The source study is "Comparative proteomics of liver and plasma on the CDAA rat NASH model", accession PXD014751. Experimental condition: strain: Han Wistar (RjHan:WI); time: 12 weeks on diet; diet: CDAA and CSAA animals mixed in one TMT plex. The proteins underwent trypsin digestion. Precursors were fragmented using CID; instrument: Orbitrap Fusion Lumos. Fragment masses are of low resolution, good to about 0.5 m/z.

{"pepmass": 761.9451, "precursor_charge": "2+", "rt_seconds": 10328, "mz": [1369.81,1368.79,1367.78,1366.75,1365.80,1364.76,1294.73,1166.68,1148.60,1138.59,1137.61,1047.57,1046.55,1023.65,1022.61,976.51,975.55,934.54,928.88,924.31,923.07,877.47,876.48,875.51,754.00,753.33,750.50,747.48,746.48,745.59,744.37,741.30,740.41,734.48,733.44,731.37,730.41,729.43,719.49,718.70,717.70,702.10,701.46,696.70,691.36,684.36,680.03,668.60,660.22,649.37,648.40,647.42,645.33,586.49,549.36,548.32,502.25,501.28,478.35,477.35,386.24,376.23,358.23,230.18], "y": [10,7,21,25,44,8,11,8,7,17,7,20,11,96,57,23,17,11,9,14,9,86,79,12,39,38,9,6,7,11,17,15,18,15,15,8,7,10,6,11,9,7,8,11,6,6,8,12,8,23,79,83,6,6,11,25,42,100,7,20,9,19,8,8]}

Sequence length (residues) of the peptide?
10 residues in total.

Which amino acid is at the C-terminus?
Lysine [K].

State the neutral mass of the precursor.
Applying (m/z − 1.00728) × 2 yields 1521.876 Da.

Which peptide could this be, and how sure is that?
[TMT6plex]-GVDFIDVATK[TMT6plex] [confident, 99%]

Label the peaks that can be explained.
376.23 = y1, 477.35 = y2, 548.32 = y3, 647.42 = y4, 875.51 = y6, 1022.61 = y7, 1137.61 = y8, 386.24 = b2, 501.28 = b3, 876.48 = b6, 975.55 = b7, 1046.55 = b8, 733.44 = a5, 358.23 = a2 or y1-H2O, 744.37 = y5-H2O or b5-NH3, 753.33 = parent-H2O^2, 478.35 = y2 isotope, 502.25 = b3 isotope, 549.36 = y3 isotope

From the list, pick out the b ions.
b2, b3, b6, b7 and b8.

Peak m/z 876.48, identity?
The signal at m/z 876.48 corresponds to b6, namely the first 6 residues (GVDFID), charge 1+.

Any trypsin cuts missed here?
Zero.